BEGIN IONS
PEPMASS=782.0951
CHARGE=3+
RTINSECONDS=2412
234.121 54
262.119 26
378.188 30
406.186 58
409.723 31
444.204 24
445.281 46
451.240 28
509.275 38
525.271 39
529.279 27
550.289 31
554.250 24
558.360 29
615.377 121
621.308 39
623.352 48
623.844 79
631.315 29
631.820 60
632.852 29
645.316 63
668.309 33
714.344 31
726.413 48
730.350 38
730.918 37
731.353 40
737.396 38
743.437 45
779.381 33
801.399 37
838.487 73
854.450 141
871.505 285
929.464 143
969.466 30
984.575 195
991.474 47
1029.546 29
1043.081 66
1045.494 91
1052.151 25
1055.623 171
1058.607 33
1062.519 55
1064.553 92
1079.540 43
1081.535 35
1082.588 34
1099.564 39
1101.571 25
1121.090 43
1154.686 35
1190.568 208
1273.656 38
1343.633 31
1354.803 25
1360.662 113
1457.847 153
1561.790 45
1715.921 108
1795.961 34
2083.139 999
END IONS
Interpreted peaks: 445.281 y4, 558.360 y5, 615.377 y6, 743.437 y7, 871.505 y8, 984.575 y9, 1055.623 y10, 1154.686 y11, 2083.139 y20, 262.119 b2, 991.474 b9, 1062.519 b10, 1190.568 b11, 645.316 b12++, 1360.662 b13, 737.396 b14++, 801.399 b15++, 1099.564 b21++, 726.413 y7-NH3, 1045.494 b10-NH3, 1343.633 b13-NH3, 234.121 a2, 406.186 internal-PNGH, 623.352 internal-PQVAQV
Peptide: NFPNGHPQVAQVAIQQGLNLAK (confidence 99%)
Error: +8.0 ppm
Explained intensity: 60%
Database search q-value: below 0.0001
Protein match: NADH:ubiquinone reductase (non-electrogenic) (SAMN05444388_110134, A0A1M5STV2)
Residues: 306-327
Observed mass: 2343.263 Da
Stretches of unproven order: N1-F2, P3-V9, N19-A21

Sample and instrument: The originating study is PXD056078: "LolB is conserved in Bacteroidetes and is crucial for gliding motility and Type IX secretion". Material from Flavobacterium johnsoniae was analysed. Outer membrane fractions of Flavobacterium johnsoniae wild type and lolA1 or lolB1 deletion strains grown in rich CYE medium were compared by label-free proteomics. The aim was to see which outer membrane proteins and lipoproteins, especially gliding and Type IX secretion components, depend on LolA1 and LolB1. Protease used: trypsin. Instrument: timsTOF Pro.